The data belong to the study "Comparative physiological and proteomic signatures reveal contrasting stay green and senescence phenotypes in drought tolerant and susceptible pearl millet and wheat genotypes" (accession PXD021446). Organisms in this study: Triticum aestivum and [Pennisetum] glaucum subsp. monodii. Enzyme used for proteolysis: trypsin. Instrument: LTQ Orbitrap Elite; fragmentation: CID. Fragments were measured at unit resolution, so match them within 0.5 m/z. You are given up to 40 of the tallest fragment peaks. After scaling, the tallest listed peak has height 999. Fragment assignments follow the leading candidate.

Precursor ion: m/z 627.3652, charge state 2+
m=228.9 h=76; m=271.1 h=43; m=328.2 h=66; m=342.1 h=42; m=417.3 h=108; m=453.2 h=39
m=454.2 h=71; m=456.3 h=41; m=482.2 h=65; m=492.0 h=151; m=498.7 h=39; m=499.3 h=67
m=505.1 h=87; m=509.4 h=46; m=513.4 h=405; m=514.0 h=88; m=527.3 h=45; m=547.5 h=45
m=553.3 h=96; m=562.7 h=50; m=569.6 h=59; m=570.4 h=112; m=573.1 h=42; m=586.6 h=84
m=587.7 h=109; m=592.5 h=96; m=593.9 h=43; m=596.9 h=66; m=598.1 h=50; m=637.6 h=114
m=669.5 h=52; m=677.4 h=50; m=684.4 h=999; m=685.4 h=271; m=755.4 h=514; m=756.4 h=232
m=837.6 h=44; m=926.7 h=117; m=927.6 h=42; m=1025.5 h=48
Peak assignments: y3 +IER 417.3; y6 +PGI 684.4; y7 +A 755.4; y8 +K[+43.0058] 926.7; b3 +VEV 328.2; b4 +K[+43.0058] 499.3; b5 +A 570.4; b8 +PGI 837.6; b4-NH3 482.2; b5-NH3 553.3; y9++ or y4-NH3 513.4; y6 M+1 685.4; y7 M+1 756.4; y8 M+1 927.6
Potential peptides:
  VEVK[+43.0058]APGIIER (90%)
Mods: carbamylation on K4
Chemical formula: C55H96N16O17
Calculated mass: 1252.7139 Da
Mass error: +1.5 ppm
Intensity explained: 65%
Cleavages seen: 4 of 10
Measured neutral mass: 1252.716 Da
Stretches of unproven order: V1-V3, P6-I8, I9-R11